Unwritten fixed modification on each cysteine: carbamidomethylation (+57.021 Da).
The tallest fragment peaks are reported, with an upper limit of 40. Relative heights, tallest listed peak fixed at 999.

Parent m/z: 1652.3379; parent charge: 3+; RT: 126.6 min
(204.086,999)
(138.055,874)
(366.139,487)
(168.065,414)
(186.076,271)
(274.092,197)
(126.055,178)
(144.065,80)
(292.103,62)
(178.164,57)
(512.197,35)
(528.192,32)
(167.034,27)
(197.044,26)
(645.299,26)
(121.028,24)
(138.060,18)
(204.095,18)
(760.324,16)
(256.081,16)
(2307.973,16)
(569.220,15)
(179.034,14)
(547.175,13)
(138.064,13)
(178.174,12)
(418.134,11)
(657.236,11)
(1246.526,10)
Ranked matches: not identified

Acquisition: Sample conditions: organism: Mus musculus; material: brain; treatment: untreated; extract: C18 desalting, MAX then HILIC glycopeptide enrichment. enzyme=trypsin. These are HCD spectra acquired on Orbitrap Fusion Lumos.